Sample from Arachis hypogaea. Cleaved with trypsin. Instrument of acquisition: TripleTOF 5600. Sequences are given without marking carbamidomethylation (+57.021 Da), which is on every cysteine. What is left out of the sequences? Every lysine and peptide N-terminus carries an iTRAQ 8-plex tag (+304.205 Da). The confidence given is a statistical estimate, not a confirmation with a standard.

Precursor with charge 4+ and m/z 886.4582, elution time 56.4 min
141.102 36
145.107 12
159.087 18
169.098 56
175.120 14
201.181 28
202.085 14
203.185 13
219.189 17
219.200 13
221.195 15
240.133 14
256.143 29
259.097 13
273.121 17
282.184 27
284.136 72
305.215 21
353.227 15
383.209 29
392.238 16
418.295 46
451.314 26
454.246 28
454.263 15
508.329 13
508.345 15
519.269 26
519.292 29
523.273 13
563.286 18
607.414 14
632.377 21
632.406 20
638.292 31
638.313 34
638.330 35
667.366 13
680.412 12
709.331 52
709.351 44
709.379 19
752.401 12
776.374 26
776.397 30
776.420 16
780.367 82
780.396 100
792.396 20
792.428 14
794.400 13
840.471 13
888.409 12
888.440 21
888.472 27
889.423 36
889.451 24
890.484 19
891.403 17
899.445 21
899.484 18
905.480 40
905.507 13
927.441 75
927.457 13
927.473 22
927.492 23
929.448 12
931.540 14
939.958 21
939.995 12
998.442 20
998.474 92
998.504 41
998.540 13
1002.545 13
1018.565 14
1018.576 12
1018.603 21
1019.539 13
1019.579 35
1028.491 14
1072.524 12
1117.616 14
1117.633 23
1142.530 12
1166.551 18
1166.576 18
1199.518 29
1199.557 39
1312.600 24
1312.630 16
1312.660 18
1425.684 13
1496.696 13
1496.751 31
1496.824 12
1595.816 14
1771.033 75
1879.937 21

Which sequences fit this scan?
1. SMDAAFAPAIASNIPWVAILGNHDQEGSLSR: 99%

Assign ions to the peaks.
m/z 175.120: y1
m/z 240.133: internal-APA
m/z 273.121: internal-ASN
m/z 282.184: internal-PAI
m/z 305.215: intact tag
m/z 383.209: internal-PWV
m/z 392.238: b1
m/z 454.246: internal-PWVA
m/z 519.292: y5
m/z 638.313: b3
m/z 680.412: internal-PWVAIL
m/z 709.351: b4
m/z 776.397: y7
m/z 780.396: b5
m/z 891.403: y8
m/z 927.457: b6
m/z 939.995: y17(2+)
m/z 998.504: b7
m/z 1028.491: y9
m/z 1142.530: y10
m/z 1166.576: b9
m/z 1199.557: y11
m/z 1312.630: y12
m/z 1425.684: y13
m/z 1496.751: y14
m/z 1595.816: y15

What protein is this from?
Calcineurin-like phosphoesterase domain-containing protein (Ahy_B06g081635, A0A444YLN6), residues 105 to 135.

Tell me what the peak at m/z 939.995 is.
Peak m/z 939.995 -> y17(2+): the last 17 residues (PWVAILGNHDQEGSLSR), charge 2+.

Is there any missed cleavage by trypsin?
Zero.

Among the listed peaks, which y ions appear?
y1, y5, y7, y8, y9, y10, y11, y12, y13, y14, y15 and y17.